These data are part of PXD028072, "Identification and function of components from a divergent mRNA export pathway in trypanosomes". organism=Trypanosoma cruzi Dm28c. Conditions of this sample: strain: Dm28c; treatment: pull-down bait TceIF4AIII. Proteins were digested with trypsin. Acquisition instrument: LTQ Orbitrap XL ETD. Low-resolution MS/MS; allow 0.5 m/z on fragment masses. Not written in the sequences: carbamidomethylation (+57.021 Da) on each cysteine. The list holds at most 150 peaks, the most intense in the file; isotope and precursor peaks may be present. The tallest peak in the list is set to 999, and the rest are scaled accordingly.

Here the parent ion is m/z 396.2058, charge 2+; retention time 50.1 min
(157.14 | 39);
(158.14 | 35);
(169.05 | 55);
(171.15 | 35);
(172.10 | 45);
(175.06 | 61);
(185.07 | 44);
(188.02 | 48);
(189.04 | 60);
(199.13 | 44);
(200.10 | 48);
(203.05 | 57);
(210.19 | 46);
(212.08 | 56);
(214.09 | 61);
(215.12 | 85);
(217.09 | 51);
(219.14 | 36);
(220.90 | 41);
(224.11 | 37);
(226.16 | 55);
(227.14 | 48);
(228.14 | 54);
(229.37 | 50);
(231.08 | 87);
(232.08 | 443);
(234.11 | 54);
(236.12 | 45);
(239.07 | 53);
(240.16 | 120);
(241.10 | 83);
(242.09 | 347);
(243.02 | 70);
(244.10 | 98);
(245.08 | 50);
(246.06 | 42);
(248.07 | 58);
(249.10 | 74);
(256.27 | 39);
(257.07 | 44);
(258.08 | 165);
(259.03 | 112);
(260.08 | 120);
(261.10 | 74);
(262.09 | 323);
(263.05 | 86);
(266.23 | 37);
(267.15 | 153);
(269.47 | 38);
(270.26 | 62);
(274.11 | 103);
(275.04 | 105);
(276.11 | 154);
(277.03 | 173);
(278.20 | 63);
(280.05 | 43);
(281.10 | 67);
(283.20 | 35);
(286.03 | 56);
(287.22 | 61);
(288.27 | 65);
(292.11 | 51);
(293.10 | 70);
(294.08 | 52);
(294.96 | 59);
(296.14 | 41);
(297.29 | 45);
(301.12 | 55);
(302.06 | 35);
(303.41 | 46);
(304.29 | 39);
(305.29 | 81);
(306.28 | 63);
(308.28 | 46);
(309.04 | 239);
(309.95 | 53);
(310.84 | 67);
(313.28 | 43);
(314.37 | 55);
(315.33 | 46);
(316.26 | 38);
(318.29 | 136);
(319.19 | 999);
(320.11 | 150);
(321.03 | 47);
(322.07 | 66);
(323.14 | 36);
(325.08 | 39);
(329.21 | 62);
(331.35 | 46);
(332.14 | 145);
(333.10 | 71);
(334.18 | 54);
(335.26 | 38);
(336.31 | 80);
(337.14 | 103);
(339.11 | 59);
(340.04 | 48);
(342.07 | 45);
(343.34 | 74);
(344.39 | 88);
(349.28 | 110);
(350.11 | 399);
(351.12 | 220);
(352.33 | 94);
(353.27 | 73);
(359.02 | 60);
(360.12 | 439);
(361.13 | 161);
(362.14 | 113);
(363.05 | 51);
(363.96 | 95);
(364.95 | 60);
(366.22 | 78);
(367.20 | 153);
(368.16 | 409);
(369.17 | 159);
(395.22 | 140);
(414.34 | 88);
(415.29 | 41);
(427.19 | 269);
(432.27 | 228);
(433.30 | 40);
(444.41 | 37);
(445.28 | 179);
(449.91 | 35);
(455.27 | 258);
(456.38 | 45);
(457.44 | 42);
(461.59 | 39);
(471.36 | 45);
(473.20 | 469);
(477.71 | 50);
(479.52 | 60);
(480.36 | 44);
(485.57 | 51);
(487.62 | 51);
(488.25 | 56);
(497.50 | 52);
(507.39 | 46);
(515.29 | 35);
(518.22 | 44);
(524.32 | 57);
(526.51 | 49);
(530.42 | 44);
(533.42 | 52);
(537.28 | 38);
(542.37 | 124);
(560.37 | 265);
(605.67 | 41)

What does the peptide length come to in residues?
Peptide length = 7 residues.

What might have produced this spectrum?
[-17.0265]-QFTLSGR, probability 0.95

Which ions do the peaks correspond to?
215.12 -> y2-NH3 | 231.08 -> a2 | 232.08 -> y2 | 242.09 -> b2-NH3 | 267.15 -> y5(2+) | 319.19 -> y3 | 332.14 -> a3 | 360.12 -> b3 | 432.27 -> y4 | 433.30 -> y4 13C | 473.20 -> b4